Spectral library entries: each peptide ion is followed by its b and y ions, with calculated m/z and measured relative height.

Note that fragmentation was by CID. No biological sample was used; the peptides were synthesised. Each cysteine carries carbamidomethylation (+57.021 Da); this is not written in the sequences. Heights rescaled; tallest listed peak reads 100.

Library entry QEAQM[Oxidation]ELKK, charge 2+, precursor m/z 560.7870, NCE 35
1) 258.108|31 [b2]
2) 259.171|14 [y4^2]
3) 275.208|30 [y2]
4) 329.146|17 [b3]
5) 332.689|3 [y5^2]
6) 388.292|46 [y3]
7) 432.236|63 [y7^2]
8) 457.204|6 [b4]
9) 487.734|70 [b8^2]
10) 496.758|100 [y8^2]
11) 517.334|42 [y4]
12) 604.240|11 [b5]
13) 664.370|36 [y5]
14) 733.282|25 [b6]
15) 792.428|31 [y6]
16) 846.366|28 [b7]
17) 863.466|93 [y7]
18) 974.461|51 [b8]
19) 992.508|21 [y8]

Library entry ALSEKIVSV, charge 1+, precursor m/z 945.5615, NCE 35
1) 272.160|1 [b3]
2) 304.187|1 [y3]
3) 401.203|4 [b4]
4) 417.271|1 [y4]
5) 529.298|11 [b5]
6) 545.366|3 [y5]
7) 642.382|51 [b6]
8) 674.408|2 [y6]
9) 741.451|100 [b7]
10) 761.440|4 [y7]
11) 828.483|40 [b8]
12) 874.524|1 [y8]

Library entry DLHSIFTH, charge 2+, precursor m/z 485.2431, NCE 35
1) 156.077|13 [y1]
2) 227.108|1 [b4^2]
3) 229.118|2 [b2]
4) 257.124|5 [y2]
5) 259.142|1 [y4^2]
6) 357.184|1 [b6^2]
7) 366.177|20 [b3]
8) 371.188|100 [y6^2]
9) 404.193|9 [y3]
10) 427.730|30 [y7^2]
11) 453.209|7 [b4]
12) 517.277|8 [y4]
13) 566.293|4 [b5]
14) 604.309|45 [y5]
15) 713.362|5 [b6]
16) 741.368|10 [y6]
17) 814.409|9 [b7]
18) 854.452|1 [y7]

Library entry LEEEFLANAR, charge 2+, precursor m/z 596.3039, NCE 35
1) 175.119|2 [y1]
2) 243.134|40 [b2]
3) 246.156|11 [y2]
4) 346.198|1 [y6^2]
5) 360.199|58 [y3]
6) 372.177|14 [b3]
7) 431.236|100 [y4]
8) 475.241|11 [y8^2]
9) 501.219|33 [b4]
10) 539.762|3 [y9^2]
11) 544.320|67 [y5]
12) 648.288|27 [b5]
13) 691.389|61 [y6]
14) 761.372|47 [b6]
15) 820.431|35 [y7]
16) 832.409|32 [b7]
17) 946.452|6 [b8]
18) 949.474|99 [y8]
19) 1017.489|5 [b9]
20) 1078.516|4 [y9]

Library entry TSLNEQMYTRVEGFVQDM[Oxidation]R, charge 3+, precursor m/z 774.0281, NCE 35
1) 283.124|1 [y4^2]
2) 302.171|1 [b3]
3) 322.154|15 [y2]
4) 332.658|2 [y5^2]
5) 406.192|4 [y6^2]
6) 416.214|6 [b4]
7) 434.703|2 [y7^2]
8) 437.181|12 [y3]
9) 499.224|4 [y8^2]
10) 545.257|11 [b5]
11) 565.240|46 [y4]
12) 612.788|33 [b10^2]
13) 626.809|31 [y10^2]
14) 662.322|20 [b11^2]
15) 664.308|31 [y5]
16) 673.315|11 [b6]
17) 677.333|21 [y11^2]
18) 726.843|63 [b12^2]
19) 755.354|35 [b13^2]
20) 758.864|52 [y12^2]
21) 804.356|9 [b7]
22) 811.377|22 [y6]
23) 824.385|41 [y13^2]
24) 828.888|34 [b14^2]
25) 868.398|81 [y7]
26) 878.422|31 [b15^2]
27) 888.414|59 [y14^2]
28) 942.451|13 [b16^2]
29) 952.935|45 [y15^2]
30) 967.419|5 [b8]
31) 997.441|33 [y8]
32) 999.965|10 [b17^2]
33) 1009.957|100 [y16^2]
34) 1068.467|5 [b9]
35) 1073.483|6 [b18^2]
36) 1096.509|12 [y9]
37) 1110.015|4 [y18^2]
38) 1224.568|3 [b10]
39) 1252.610|1 [y10]
40) 1323.636|5 [b11]
41) 1353.658|1 [y11]
42) 1452.679|4 [b12]
43) 1509.700|2 [b13]
44) 1656.769|1 [b14]
45) 1755.837|1 [b15]

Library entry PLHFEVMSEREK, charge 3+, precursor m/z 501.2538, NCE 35
1) 147.113|1 [y1]
2) 211.144|5 [b2]
3) 216.632|2 [y3^2]
4) 248.139|1 [b4^2]
5) 276.155|1 [y2]
6) 281.153|1 [y4^2]
7) 312.661|4 [b5^2]
8) 324.669|3 [y5^2]
9) 348.203|6 [b3]
10) 362.195|4 [b6^2]
11) 390.189|7 [y6^2]
12) 427.715|1 [b7^2]
13) 432.257|4 [y3]
14) 439.724|7 [y7^2]
15) 471.231|2 [b8^2]
16) 495.271|11 [b4]
17) 504.245|1 [y8^2]
18) 561.299|4 [y4]
19) 577.779|25 [y9^2]
20) 613.803|2 [b10^2]
21) 624.314|7 [b5]
22) 646.309|100 [y10^2]
23) 648.331|14 [y5]
24) 678.324|7 [b11^2]
25) 702.851|17 [y11^2]
26) 723.382|8 [b6]
27) 779.372|5 [y6]
28) 854.423|6 [b7]
29) 878.440|1 [y7]
30) 941.455|1 [b8]
31) 1007.483|1 [y8]
32) 1070.498|1 [b9]
33) 1154.551|1 [y9]
34) 1226.599|1 [b10]

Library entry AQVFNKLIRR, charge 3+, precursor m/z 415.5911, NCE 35
1) 166.114|2 [y2^2]
2) 175.119|1 [y1]
3) 200.103|10 [b2]
4) 222.656|1 [y3^2]
5) 279.198|1 [y4^2]
6) 299.171|2 [b3]
7) 331.220|1 [y2]
8) 343.245|1 [y5^2]
9) 400.267|2 [y6^2]
10) 401.235|1 [b7^2]
11) 444.304|1 [y3]
12) 446.240|1 [b4]
13) 473.801|21 [y7^2]
14) 523.335|100 [y8^2]
15) 535.827|1 [b9^2]
16) 557.388|1 [y4]
17) 560.283|1 [b5]
18) 587.364|3 [y9^2]
19) 685.483|1 [y5]
20) 688.378|1 [b6]
21) 801.462|1 [b7]

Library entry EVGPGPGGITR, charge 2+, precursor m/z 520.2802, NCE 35
1) 175.119|9 [y1]
2) 229.118|2 [b2]
3) 252.150|1 [y5^2]
4) 276.167|14 [y2]
5) 286.140|4 [b3]
6) 300.677|4 [y6^2]
7) 329.188|5 [y7^2]
8) 377.714|43 [y8^2]
9) 383.193|2 [b4]
10) 389.251|5 [y3]
11) 406.225|100 [y9^2]
12) 440.214|3 [b5]
13) 446.272|11 [y4]
14) 455.759|11 [y10^2]
15) 503.294|16 [y5]
16) 537.267|3 [b6]
17) 594.288|2 [b7]
18) 600.346|31 [y6]
19) 657.368|9 [y7]
20) 754.421|10 [y8]
21) 764.394|1 [b9]
22) 811.442|12 [y9]
23) 865.441|5 [b10]
24) 910.510|1 [y10]

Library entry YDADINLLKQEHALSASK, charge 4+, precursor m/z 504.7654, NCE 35
1) 147.113|1 [y1]
2) 196.611|1 [y4^2]
3) 234.145|1 [y2]
4) 253.153|1 [y5^2]
5) 279.098|9 [b2]
6) 288.671|1 [y6^2]
7) 305.182|1 [y3]
8) 324.170|1 [y9^3]
9) 350.135|1 [b3]
10) 357.201|1 [y7^2]
11) 366.868|1 [y10^3]
12) 392.214|1 [y4]
13) 404.563|1 [y11^3]
14) 421.722|1 [y8^2]
15) 442.258|1 [y12^3]
16) 465.162|1 [b4]
17) 480.272|2 [y13^3]
18) 480.909|3 [b12^3]
19) 485.751|1 [y9^2]
20) 517.967|12 [y14^3]
21) 542.282|1 [b14^3]
22) 549.799|3 [y10^2]
23) 556.309|10 [y15^3]
24) 571.293|1 [b15^3]
25) 576.335|1 [y6]
26) 578.246|1 [b5]
27) 579.988|100 [y16^3]
28) 606.341|3 [y11^2]
29) 618.330|36 [y17^3]
30) 623.983|1 [b17^3]
31) 652.330|1 [b11^2]
32) 662.883|1 [y12^2]
33) 692.289|1 [b6]
34) 713.394|1 [y7]
35) 719.904|2 [y13^2]
36) 720.859|1 [b12^2]
37) 756.378|1 [b13^2]
38) 776.446|1 [y14^2]
39) 805.373|1 [b7]
40) 812.920|1 [b14^2]
41) 833.960|1 [y15^2]
42) 842.437|1 [y8]
43) 856.436|1 [b15^2]
44) 918.457|1 [b8]
45) 935.471|1 [b17^2]
46) 970.495|1 [y9]
47) 1098.590|1 [y10]
48) 1174.610|1 [b10]
49) 1303.653|1 [b11]

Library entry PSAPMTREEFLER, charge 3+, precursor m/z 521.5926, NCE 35
1) 152.584|1 [y2^2]
2) 175.119|2 [y1]
3) 185.092|4 [b2]
4) 209.126|1 [y3^2]
5) 256.129|4 [b3]
6) 282.661|1 [y4^2]
7) 304.162|1 [y2]
8) 347.182|1 [y5^2]
9) 353.182|1 [b4]
10) 371.189|1 [b7^2]
11) 411.703|1 [y6^2]
12) 417.246|1 [y3]
13) 435.711|1 [b8^2]
14) 484.222|1 [b5]
15) 489.754|1 [y7^2]
16) 500.232|3 [b9^2]
17) 540.278|1 [y8^2]
18) 564.314|3 [y4]
19) 573.766|1 [b10^2]
20) 585.270|1 [b6]
21) 605.798|4 [y9^2]
22) 630.308|1 [b11^2]
23) 654.324|63 [y10^2]
24) 689.843|80 [y11^2]
25) 693.357|1 [y5]
26) 694.829|1 [b12^2]
27) 733.359|100 [y12^2]
28) 741.371|1 [b7]
29) 822.399|1 [y6]
30) 870.414|1 [b8]
31) 978.500|1 [y7]
32) 999.456|1 [b9]
33) 1079.548|1 [y8]
34) 1146.525|1 [b10]
35) 1210.589|1 [y9]
36) 1259.609|1 [b11]

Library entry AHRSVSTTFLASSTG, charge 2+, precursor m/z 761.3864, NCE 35
1) 264.119|2 [y3]
2) 351.151|5 [y4]
3) 365.204|5 [b3]
4) 370.196|1 [b7^2]
5) 420.720|2 [b8^2]
6) 422.188|10 [y5]
7) 452.236|4 [b4]
8) 494.254|18 [b9^2]
9) 535.272|11 [y6]
10) 550.796|83 [b10^2]
11) 551.305|83 [b5]
12) 586.315|100 [b11^2]
13) 629.831|94 [b12^2]
14) 638.337|7 [b6]
15) 657.338|3 [y13^2]
16) 673.347|32 [b13^2]
17) 682.341|12 [y7]
18) 723.870|44 [b14^2]
19) 725.868|16 [y14^2]
20) 739.385|16 [b7]
21) 783.388|3 [y8]
22) 840.432|11 [b8]
23) 884.436|3 [y9]
24) 971.468|6 [y10]
25) 987.501|44 [b9]
26) 1070.536|1 [y11]
27) 1100.585|65 [b10]
28) 1157.568|2 [y12]
29) 1171.622|57 [b11]
30) 1258.654|11 [b12]
31) 1313.670|9 [y13]
32) 1345.686|2 [b13]

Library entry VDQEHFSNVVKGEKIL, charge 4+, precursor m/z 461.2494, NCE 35
1) 132.102|1 [y1]
2) 187.144|1 [y3^2]
3) 215.103|2 [b2]
4) 229.818|1 [y6^3]
5) 245.186|1 [y2]
6) 280.176|1 [y5^2]
7) 295.864|1 [y8^3]
8) 305.135|1 [b5^2]
9) 333.878|1 [y9^3]
10) 343.161|1 [b3]
11) 344.224|1 [y6^2]
12) 362.889|1 [y10^3]
13) 373.281|1 [y3]
14) 378.669|1 [b6^2]
15) 393.758|1 [y7^2]
16) 411.912|1 [y11^3]
17) 422.185|1 [b7^2]
18) 443.292|1 [y8^2]
19) 447.558|1 [b12^3]
20) 472.204|1 [b4]
21) 479.207|1 [b8^2]
22) 490.572|1 [b13^3]
23) 500.612|3 [y13^3]
24) 502.324|1 [y4]
25) 528.741|2 [b9^2]
26) 533.271|1 [b14^3]
27) 543.830|19 [y10^2]
28) 559.345|2 [y5]
29) 578.275|1 [b10^2]
30) 581.641|100 [y15^3]
31) 609.263|1 [b5]
32) 617.364|2 [y11^2]
33) 642.323|1 [b11^2]
34) 670.833|1 [b12^2]
35) 685.893|2 [y12^2]
36) 687.440|1 [y6]
37) 735.355|1 [b13^2]
38) 750.414|2 [y13^2]
39) 756.331|1 [b6]
40) 786.508|1 [y7]
41) 799.402|1 [b14^2]
42) 814.444|1 [y14^2]
43) 843.363|1 [b7]
44) 885.577|1 [y8]
45) 957.406|1 [b8]
46) 999.620|1 [y9]
47) 1056.474|1 [b9]
48) 1086.652|1 [y10]
49) 1155.543|1 [b10]
50) 1283.638|1 [b11]

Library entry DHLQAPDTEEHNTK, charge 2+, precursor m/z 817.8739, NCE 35
1) 248.160|1 [y2]
2) 253.093|11 [b2]
3) 362.203|3 [y3]
4) 366.177|23 [b3]
5) 389.180|1 [b7^2]
6) 487.215|1 [y8^2]
7) 494.236|21 [b4]
8) 499.262|4 [y4]
9) 504.225|1 [b9^2]
10) 535.741|1 [y9^2]
11) 565.273|46 [b5]
12) 571.260|1 [y10^2]
13) 628.305|8 [y5]
14) 635.289|1 [y11^2]
15) 637.276|1 [b11^2]
16) 662.326|2 [b6]
17) 691.831|9 [y12^2]
18) 694.297|5 [b12^2]
19) 744.821|12 [b13^2]
20) 757.348|4 [y6]
21) 760.360|52 [y13^2]
22) 777.353|13 [b7]
23) 858.395|17 [y7]
24) 878.400|2 [b8]
25) 973.422|3 [y8]
26) 1007.443|5 [b9]
27) 1070.475|100 [y9]
28) 1136.485|8 [b10]
29) 1141.512|56 [y10]
30) 1269.571|20 [y11]
31) 1273.544|6 [b11]
32) 1382.655|17 [y12]
33) 1387.587|1 [b12]
34) 1488.635|1 [b13]

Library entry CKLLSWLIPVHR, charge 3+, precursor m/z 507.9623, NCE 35
1) 145.070|1 [b2^2]
2) 175.119|9 [y1]
3) 206.127|1 [y3^2]
4) 254.653|18 [y4^2]
5) 258.154|2 [b4^2]
6) 289.133|2 [b2]
7) 311.195|2 [y5^2]
8) 312.178|6 [y2]
9) 402.217|1 [b3]
10) 411.246|3 [y3]
11) 451.252|24 [b7^2]
12) 460.777|4 [y7^2]
13) 508.299|1 [y4]
14) 515.301|2 [b4]
15) 556.320|2 [b9^2]
16) 602.333|3 [b5]
17) 617.377|3 [y10^2]
18) 621.383|7 [y5]
19) 674.384|3 [b11^2]
20) 681.424|1 [y11^2]
21) 734.467|2 [y6]
22) 788.412|100 [b6]
23) 901.496|17 [b7]
24) 920.547|1 [y7]
25) 1014.581|5 [b8]
26) 1210.702|1 [b10]